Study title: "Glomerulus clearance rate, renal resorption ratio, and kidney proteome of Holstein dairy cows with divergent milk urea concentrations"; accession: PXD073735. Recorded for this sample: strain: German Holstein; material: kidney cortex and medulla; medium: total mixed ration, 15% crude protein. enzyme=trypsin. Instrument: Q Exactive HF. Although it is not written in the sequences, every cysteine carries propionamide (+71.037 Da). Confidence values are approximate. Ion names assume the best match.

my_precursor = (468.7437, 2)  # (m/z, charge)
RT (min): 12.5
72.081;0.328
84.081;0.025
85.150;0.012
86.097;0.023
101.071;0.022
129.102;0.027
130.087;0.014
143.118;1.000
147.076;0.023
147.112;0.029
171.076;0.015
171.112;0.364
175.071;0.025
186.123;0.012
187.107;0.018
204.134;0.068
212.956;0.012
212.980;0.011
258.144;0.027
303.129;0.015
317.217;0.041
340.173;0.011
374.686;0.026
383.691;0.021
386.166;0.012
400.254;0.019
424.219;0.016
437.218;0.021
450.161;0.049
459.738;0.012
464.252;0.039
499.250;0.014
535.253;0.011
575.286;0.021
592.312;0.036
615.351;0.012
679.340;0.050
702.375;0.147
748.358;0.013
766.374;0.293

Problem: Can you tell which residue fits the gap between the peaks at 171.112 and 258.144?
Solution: The step is 87.032; serine (S) has residue mass 87.032 and matches it.

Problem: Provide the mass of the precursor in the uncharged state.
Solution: Taking the proton mass 1.00728 off the m/z and then multiplying by 2 gives 935.473 Da.

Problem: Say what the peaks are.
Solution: 147.11 is y1; 204.13 is y2; 317.22 is y3; 464.25 is y4; 592.31 is y5; 679.34 is y6; 340.17 is y6 2+; 766.37 is y7; 383.69 is y7 2+; 171.11 is b2; 258.14 is b3; 129.10 is y1-H2O; 130.09 is y1-NH3; 186.12 is y2-H2O; 187.11 is y2-NH3; 400.25 is y4-CH4SO; 575.29 is y5-NH3; 702.38 is y7-CH4SO; 748.36 is y7-H2O; 374.69 is y7-H2O 2+; 424.22 is y8-H2O 2+; 143.12 is a2; 459.74 is precursor-H2O 2+; 147.08 is internal-SS-CO; 175.07 is internal-SS; 303.13 is internal-SSQ; 450.16 is internal-SSQM[Oxidation]; 72.08 is immonium V; 84.08 is immonium K-NH3; 86.10 is immonium L/I; 101.07 is immonium Q

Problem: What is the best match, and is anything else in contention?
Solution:
1. AVSSQM[Oxidation]IGK, probability 99%

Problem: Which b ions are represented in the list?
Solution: b2 and b3.